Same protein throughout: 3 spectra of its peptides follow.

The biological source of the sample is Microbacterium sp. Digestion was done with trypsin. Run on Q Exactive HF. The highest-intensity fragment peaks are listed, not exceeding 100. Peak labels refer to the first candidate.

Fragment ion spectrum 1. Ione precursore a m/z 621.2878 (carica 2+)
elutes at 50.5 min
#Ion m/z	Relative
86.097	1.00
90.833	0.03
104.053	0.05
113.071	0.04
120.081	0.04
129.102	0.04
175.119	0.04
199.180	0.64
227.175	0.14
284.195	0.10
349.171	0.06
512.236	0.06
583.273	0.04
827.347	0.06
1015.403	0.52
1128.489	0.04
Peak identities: imm(L/I) (86.097); a2 (199.180); y9 (1015.403); b2 (227.175); b3 (284.195); y4 (512.236); y3 (349.171); y7 (827.347); imm(M) (104.053); y5 (583.273); y10 (1128.489); y1-H2O (129.102)
ID: LLGMDEAYSDK
Est. probability: 0.99
Other candidates: nothing close

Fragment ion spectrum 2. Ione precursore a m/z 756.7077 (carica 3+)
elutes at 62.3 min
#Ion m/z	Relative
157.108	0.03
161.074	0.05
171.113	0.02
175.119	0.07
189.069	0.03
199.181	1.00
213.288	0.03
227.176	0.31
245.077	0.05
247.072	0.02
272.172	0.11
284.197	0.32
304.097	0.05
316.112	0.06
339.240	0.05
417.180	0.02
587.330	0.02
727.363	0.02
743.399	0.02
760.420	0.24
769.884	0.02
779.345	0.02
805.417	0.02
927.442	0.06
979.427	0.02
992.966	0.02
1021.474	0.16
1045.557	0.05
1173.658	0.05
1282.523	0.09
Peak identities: a2 (199.181); b3 (284.197); b2 (227.176); y6 (760.420); y18²⁺ (1021.474); y2 (272.172); y1 (175.119); y16²⁺ (927.442); int DEA (316.112); y10 (1173.658); int GM-CO (161.074); int GMD (304.097); y9 (1045.557); int DE (245.077); int GM (189.069); y1-H2O (157.108); y14²⁺ (805.417); int LG (171.113); int LGMD (417.180); y6-NH3 (743.399); y10²⁺ (587.330); y13²⁺ (769.884); y17²⁺ (992.966)
ID: LLGMDEAYSDKGLDAFNRPR
Est. probability: 0.99
Other candidates: nothing close

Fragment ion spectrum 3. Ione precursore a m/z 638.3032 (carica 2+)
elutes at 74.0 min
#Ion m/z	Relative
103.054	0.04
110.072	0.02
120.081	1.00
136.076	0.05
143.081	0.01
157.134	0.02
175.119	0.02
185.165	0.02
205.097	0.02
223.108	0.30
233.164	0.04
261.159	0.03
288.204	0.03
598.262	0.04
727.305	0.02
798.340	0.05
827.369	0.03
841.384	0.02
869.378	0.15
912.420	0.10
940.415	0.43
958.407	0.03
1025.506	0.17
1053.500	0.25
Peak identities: imm(F) (120.081); b8 (940.415); y2 (223.108); b9 (1053.500); a9 (1025.506); b7 (869.378); a8 (912.420); b6 (798.340); imm(Y) (136.076); int LF-CO (233.164); b4 (598.262); int LF (261.159); a7 (841.384); b5 (727.305); y2-H2O (205.097); int AA (143.081)
ID: YRYDEAAALFG
Est. probability: 0.99
Other candidates: nothing close

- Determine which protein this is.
  6-phosphofructokinase (NMQ05_10515, A0ACD4B289, Microbacterium maritypicum).

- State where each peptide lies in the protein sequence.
  LLGMDEAYSDK (226-236), LLGMDEAYSDKGLDAFNRPR (226-245), YRYDEAAALFG (332-342).

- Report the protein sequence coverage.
  The coverage comes to 31 of 342 residues, or 9%.